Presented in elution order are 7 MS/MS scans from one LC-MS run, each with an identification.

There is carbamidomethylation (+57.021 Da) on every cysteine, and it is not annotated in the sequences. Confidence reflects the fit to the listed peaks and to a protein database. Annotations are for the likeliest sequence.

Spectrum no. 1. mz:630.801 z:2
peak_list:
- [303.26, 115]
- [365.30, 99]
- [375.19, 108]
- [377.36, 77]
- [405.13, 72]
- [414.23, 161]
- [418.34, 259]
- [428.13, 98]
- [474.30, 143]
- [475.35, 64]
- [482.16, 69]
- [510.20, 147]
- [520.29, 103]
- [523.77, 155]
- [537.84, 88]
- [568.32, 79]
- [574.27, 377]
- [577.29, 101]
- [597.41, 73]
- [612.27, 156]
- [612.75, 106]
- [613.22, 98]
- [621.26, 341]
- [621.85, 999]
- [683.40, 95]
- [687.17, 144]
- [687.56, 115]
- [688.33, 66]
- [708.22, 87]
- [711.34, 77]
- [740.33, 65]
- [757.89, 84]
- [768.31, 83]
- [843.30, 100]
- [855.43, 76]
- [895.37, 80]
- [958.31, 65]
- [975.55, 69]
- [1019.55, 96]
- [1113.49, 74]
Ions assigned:
- y2, 303.26
- y3, 418.34
- b4-H2O, 428.13
- y9²⁺, 537.84
- y5 or b5, 574.27
- precursor-H2O²⁺, 621.85
- b6 or y6, 687.17
- b8, 843.30
- y8, 975.55
Suggested sequence: ADVCQLGVDQR, high
Chemical formula: C50H85N17O19S
Calculated monoisotopic mass: 1259.5928 Da
Residues whose order the peaks leave open: A1-D2, C4-V8, Q10-R11

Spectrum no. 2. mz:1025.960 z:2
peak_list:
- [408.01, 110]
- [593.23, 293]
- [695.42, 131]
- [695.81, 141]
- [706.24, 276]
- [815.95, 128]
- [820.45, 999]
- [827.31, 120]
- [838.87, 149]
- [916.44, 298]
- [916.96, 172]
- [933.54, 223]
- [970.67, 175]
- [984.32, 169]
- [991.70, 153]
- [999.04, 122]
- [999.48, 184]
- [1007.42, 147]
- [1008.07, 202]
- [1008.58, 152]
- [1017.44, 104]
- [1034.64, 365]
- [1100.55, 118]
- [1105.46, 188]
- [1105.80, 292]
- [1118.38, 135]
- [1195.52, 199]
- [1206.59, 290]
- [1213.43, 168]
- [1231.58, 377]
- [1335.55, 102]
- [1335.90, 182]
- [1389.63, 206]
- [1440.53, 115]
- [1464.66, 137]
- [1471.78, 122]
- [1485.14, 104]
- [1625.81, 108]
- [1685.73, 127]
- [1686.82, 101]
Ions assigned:
- y3, 408.01
- y5, 593.23
- y6, 706.24
- y7, 820.45
- b7-H2O, 827.31
- y8-NH3, 916.44
- y8, 933.54
- b9-H2O, 999.48
- y9, 1034.64
- b10-H2O, 1100.55
- y10, 1105.80
- b10, 1118.38
- y11, 1206.59
- b11-H2O, 1213.43
- b11, 1231.58
- y12, 1335.90
- y13, 1464.66
- b15-H2O, 1625.81
Suggested sequence: LDEDNEETATLNLNAM[Oxidation]NK, high
Chemical formula: C82H135N23O36S
Calculated monoisotopic mass: 2049.9161 Da
Residues whose order the peaks leave open: L1-N5, N14-A15, M16-K18

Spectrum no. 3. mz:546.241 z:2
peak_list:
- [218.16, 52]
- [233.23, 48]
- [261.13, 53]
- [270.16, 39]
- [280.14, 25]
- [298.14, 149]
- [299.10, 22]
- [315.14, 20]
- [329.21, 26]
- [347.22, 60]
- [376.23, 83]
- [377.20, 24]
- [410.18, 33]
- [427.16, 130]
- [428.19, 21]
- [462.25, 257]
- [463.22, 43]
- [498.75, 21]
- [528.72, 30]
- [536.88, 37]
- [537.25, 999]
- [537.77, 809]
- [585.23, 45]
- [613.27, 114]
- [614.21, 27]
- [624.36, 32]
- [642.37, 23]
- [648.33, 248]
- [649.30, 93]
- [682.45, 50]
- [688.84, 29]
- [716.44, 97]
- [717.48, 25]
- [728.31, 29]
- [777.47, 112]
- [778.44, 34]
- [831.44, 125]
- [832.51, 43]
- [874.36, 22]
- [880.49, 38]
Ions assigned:
- y2, 218.16
- b2-NH3, 298.14
- b2, 315.14
- y3-H2O, 329.21
- y3, 347.22
- b3-NH3, 427.16
- b3-NH3 iso1, 428.19
- y4, 462.25
- y4 iso1, 463.22
- precursor-H2O²⁺, 537.25
- b4-NH3, 613.27
- b4-NH3 iso1, 614.21
- y5, 648.33
- y5 iso1, 649.30
- b5-NH3, 728.31
- y6, 777.47
- y6 iso1, 778.44
- b6, 874.36
Suggested sequence: QWEWDEAK, high
Chemical formula: C50H66N12O16
Calculated monoisotopic mass: 1090.4720 Da
Residues whose order the peaks leave open: Q1-W2, A7-K8

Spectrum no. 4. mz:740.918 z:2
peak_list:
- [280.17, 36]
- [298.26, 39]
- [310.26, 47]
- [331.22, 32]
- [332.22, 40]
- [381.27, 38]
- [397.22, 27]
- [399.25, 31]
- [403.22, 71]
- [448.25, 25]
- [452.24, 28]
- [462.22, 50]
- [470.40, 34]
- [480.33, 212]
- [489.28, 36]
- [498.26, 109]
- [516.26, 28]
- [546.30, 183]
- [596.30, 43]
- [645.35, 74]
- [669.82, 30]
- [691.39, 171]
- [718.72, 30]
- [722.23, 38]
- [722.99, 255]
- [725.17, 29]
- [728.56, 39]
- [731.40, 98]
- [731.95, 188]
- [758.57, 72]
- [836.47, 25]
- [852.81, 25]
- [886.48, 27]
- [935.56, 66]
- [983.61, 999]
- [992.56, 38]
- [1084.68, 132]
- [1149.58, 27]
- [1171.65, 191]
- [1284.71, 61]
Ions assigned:
- b3, 310.26
- b4, 397.22
- a5, 470.40
- b5-H2O, 480.33
- y5, 489.28
- b5, 498.26
- y6, 546.30
- y7, 645.35
- y15²⁺, 691.39
- precursor-H2O²⁺, 731.95
- y8, 758.57
- b9, 836.47
- y10, 886.48
- b10, 935.56
- y11, 983.61
- b11, 992.56
- y12, 1084.68
- y13, 1171.65
- y14, 1284.71
Suggested sequence: VPLSTPGALVGPTSGK, high
Chemical formula: C66H113N17O21
Calculated monoisotopic mass: 1479.8297 Da
Residues whose order the peaks leave open: G7-A8, P12-K16

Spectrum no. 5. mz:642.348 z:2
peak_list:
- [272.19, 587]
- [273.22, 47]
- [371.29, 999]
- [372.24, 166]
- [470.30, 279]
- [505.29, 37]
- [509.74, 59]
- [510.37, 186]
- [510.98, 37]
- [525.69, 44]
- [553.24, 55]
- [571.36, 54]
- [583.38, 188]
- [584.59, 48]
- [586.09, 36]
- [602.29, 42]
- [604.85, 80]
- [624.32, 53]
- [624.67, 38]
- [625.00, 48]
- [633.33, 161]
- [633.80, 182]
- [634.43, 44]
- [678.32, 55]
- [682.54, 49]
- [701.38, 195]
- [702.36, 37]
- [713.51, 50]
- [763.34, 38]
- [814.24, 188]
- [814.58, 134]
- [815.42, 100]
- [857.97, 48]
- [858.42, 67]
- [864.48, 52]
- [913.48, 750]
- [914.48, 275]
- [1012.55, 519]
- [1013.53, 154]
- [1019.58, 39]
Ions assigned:
- y2, 272.19
- y3, 371.29
- y3 iso1, 372.24
- y4, 470.30
- y5, 583.38
- y11²⁺, 586.09
- b6, 602.29
- precursor-H2O²⁺, 633.33
- y6, 682.54
- b7, 701.38
- b7 iso1, 702.36
- b8, 814.58
- b9, 913.48
- b9 iso1, 914.48
- b10, 1012.55
- b10 iso1, 1013.53
Suggested sequence: [Acetyl]-AGSSQEVIVVPR, high
Chemical formula: C55H94N16O19
Calculated monoisotopic mass: 1282.6881 Da
Residues whose order the peaks leave open: G2-E6, P11-R12

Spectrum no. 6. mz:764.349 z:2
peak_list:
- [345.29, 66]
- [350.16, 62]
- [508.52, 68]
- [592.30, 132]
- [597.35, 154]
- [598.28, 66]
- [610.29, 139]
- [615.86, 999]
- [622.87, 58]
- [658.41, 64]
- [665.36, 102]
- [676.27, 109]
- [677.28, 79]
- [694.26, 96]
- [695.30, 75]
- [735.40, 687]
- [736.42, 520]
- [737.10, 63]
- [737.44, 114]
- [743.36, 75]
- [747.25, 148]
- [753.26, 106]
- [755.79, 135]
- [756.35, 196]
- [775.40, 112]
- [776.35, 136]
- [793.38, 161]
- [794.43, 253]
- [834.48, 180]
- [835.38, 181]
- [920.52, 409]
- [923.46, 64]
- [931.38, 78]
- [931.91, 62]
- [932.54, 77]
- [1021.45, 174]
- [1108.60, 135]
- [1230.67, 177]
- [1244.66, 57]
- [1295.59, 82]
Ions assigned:
- b3, 350.16
- b6-H2O, 676.27
- b6, 694.26
- y6, 735.40
- b7-H2O, 775.40
- b7, 793.38
- y7, 834.48
Suggested sequence: SFDASWVPCMISK, fairly high
Chemical formula: C68H102N16O20S2
Calculated monoisotopic mass: 1526.6898 Da
Residues whose order the peaks leave open: S1-D3, A4-W6, P8-K13

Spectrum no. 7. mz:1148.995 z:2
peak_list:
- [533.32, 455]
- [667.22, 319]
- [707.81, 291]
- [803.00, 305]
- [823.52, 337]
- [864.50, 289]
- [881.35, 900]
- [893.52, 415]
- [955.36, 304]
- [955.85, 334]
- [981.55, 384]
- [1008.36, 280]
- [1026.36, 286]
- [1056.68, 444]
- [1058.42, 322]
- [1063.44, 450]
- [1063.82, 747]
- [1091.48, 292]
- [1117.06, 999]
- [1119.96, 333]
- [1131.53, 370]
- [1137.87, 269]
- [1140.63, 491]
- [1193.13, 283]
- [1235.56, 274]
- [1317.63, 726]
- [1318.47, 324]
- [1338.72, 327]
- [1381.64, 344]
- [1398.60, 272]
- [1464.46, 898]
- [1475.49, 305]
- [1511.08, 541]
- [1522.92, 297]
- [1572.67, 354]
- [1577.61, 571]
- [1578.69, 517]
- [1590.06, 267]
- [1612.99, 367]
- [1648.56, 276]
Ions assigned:
- y5, 667.22
- y7, 881.35
- y16²⁺, 955.36
- y8-H2O, 1026.36
- b12-H2O, 1235.56
- y11, 1317.63
- y11 iso1, 1318.47
- b13-H2O, 1398.60
- y12, 1464.46
- y13, 1577.61
- y13 iso1, 1578.69
- y14, 1648.56
Suggested sequence: TTADM[Oxidation]LALM[Oxidation]SDAYDVTEDFR, fairly high
Chemical formula: C96H149N23O38S2
Calculated monoisotopic mass: 2295.9875 Da
Residues whose order the peaks leave open: T1-D4, M5-L6, S10-Y13, D14-V15, T16-R20

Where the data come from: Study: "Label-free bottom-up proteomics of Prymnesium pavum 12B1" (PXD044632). In terms of species, the sample is from Prymnesium parvum. Recorded for this sample: strain: 12B1; material: lyophilized cell pellet; extract: tryptic peptides (urea/SDS lysate). Proteolytic enzyme: trypsin. Mass spectrometer: Orbitrap Fusion. Fragmentation method: CID. Expect fragment mass errors of up to 0.5 m/z.